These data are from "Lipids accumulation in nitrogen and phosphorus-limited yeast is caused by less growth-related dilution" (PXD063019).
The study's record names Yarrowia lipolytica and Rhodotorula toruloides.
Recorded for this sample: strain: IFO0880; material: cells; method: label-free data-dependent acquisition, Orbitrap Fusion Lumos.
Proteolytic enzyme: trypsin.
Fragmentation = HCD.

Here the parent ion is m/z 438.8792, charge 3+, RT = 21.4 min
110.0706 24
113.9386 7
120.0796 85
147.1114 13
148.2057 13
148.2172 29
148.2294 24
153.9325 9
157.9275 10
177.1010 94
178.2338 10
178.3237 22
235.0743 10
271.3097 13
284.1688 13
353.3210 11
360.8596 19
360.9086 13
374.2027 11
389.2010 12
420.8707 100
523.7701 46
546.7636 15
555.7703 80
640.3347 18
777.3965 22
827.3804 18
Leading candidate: GFSM(ox)VHENLHK - almost certain
Mods: oxidation on M4
Chemical formula: C57H87N17O17S
Precursor mass error: -2.2 ppm
Explained intensity: 58%
Bonds covered: 5 of 10
Neutral mass: 1313.616 Da
Stretches of unproven order: G1-F2, S3-V5, E7-L9
Ion assignments:
| m/z | ion |
|---|---|
| 147.11 | y1 |
| 284.17 | y2 |
| 640.33 | y5 |
| 777.40 | y6 |
| 389.20 | y6 2+ |
| 555.77 | y9 2+ |
| 523.77 | y9-CH4SO 2+ |
| 546.76 | y9-H2O 2+ |
| 177.10 | a2 |
| 235.07 | internal SM(ox) |
| 110.07 | imm H |
| 120.08 | imm F |